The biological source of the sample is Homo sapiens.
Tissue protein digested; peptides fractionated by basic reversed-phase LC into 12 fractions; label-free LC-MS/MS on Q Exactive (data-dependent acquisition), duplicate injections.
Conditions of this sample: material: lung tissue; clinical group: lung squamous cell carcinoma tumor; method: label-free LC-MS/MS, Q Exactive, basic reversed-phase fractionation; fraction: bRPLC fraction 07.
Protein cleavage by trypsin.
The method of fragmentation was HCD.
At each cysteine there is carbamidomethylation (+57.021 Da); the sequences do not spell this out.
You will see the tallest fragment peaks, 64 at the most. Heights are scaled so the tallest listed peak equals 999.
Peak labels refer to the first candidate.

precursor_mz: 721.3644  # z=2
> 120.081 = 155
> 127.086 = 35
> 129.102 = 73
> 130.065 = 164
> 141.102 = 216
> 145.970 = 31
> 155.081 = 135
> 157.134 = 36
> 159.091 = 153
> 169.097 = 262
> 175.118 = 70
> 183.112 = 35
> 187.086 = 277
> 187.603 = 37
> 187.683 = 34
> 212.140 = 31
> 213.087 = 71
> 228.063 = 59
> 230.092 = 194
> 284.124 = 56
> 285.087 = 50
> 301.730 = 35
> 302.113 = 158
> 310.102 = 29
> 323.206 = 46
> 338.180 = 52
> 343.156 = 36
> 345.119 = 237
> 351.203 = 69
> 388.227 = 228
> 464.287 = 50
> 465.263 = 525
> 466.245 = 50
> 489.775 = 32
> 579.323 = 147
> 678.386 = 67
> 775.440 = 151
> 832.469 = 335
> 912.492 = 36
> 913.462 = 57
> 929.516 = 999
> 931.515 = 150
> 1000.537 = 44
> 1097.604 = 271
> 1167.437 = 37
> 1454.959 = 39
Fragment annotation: y8 = 929.516 | y8^2 = 465.263 | y7 = 832.469 | y10 = 1097.604 | PA internal = 169.097 | b2 = 345.119 | y6^2 = 388.227 | PA-CO internal = 141.102 | b1 = 230.092 | immonium W = 159.091 | y6 = 775.440 | y4 = 579.323 | PG internal = 155.081 | DP internal = 213.087 | y1 = 175.118 | PGPV internal = 351.203 | y5 = 678.386 | DPA internal = 284.124 | y2 = 338.180 | PGPVL internal = 464.287 | y3 = 466.245 | y8-NH3 = 912.492 | PG-CO internal = 127.086
First choice: (carb)-WDPAPGPVLQYR, probability 99%
Elemental formula: C67H96N18O18
Monoisotopic mass: 1440.7150 Da
Mass error: -0.5 ppm
Matched intensity: 73%
Protein match: Collagen alpha-1(XII) chain (COL12A1, Q99715)
Precursor neutral mass: 1440.714 Da
Order not fixed by the main ion series: P3-A4